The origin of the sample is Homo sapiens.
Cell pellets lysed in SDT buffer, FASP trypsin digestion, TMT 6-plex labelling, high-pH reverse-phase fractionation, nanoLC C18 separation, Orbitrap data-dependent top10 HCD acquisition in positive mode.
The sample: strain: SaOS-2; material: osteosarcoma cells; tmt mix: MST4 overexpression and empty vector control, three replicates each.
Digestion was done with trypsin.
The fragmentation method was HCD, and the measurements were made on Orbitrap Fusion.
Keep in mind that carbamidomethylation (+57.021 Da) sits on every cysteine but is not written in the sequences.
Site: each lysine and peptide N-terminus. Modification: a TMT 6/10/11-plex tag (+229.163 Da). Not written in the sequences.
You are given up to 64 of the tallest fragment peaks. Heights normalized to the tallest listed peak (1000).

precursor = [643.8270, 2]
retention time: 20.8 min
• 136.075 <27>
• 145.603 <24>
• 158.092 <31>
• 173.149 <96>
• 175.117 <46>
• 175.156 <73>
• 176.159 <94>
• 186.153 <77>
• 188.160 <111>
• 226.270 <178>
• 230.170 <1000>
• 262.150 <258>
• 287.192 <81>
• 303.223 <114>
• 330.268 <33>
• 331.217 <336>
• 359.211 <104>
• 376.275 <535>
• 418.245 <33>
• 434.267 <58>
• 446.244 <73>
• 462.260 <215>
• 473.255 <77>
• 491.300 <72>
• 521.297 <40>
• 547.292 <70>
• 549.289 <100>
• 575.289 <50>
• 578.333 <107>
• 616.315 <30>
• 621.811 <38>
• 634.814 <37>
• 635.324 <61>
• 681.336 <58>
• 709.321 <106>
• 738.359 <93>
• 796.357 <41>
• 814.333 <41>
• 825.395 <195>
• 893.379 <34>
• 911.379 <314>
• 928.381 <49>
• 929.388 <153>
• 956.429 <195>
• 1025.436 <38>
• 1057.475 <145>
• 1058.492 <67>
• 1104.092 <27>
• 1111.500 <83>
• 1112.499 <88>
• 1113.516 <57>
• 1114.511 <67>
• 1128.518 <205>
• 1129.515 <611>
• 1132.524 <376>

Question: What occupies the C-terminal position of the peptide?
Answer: K (lysine).

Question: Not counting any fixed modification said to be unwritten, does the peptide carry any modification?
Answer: None to report.

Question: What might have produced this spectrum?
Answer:
* TMSCSDK | 0.99

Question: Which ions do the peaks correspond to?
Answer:
376.28 y1
491.30 y2
578.33 y3
738.36 y4
825.40 y5
956.43 y6
331.22 b1
462.26 b2
549.29 b3
709.32 b4
796.36 b5
911.38 b6
303.22 a1
434.27 a2
521.30 a3
634.81 precursor-H2O++
230.17 whole tag

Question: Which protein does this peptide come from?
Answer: Double-stranded RNA-specific editase 1 (ADARB1, P78563), residues 553 to 559; number of other genes with the same peptide: 1.

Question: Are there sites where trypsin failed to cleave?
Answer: The peptide contains none.

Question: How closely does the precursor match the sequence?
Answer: m/z (calc) = 643.8279; error = -1.4 ppm.

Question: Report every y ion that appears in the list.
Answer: y1, y2, y3, y4, y5 and y6.